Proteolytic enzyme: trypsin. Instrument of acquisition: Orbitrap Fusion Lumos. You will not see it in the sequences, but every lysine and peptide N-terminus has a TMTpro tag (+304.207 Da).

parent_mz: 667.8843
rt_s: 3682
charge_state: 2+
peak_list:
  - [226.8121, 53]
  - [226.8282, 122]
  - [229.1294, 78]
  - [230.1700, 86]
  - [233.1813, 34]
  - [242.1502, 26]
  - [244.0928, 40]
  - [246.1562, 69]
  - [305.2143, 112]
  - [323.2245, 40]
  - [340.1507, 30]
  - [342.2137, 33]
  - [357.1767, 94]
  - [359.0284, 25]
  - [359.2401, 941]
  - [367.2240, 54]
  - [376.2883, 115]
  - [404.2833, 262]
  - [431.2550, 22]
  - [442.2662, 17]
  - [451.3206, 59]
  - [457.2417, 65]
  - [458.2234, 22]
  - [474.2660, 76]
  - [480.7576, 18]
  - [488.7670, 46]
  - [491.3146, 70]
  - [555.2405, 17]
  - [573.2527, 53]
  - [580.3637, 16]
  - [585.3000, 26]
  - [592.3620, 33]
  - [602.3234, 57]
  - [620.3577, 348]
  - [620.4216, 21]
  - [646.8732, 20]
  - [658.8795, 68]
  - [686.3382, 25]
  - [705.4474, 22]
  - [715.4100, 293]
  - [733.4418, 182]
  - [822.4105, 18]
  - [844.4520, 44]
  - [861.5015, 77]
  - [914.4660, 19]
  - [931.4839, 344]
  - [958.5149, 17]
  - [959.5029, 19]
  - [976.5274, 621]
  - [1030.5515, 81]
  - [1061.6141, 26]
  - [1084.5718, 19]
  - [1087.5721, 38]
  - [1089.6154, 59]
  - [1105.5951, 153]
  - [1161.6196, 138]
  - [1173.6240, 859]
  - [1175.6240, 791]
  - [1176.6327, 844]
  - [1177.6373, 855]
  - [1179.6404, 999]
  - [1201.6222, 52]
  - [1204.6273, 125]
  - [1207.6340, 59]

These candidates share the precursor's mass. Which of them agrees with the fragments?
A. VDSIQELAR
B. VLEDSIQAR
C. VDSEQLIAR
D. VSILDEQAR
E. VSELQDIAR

E, sequence VSELQDIAR. Count the b and y ions that match: 6 for A, 4 for B, 6 for C, 6 for D and 14 for E.

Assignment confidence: 99%
Peak assignments:
229.1294 y2-NH3
246.1562 y2
305.2143 whole tag
342.2137 y3-NH3
357.1767 int. LQD
359.2401 y3
376.2883 a1
404.2833 b1
457.2417 y4-NH3
458.2234 int. SELQ
474.2660 y4
491.3146 b2
585.3000 y5-NH3
592.3620 a3
602.3234 y5
620.3577 b3
658.8795 precursor-H2O++
705.4474 a4
715.4100 y6
733.4418 b4
844.4520 y7
861.5015 b5
914.4660 y8-NH3
931.4839 y8
958.5149 b6-H2O
959.5029 b6-NH3
976.5274 b6
1061.6141 a7
1089.6154 b7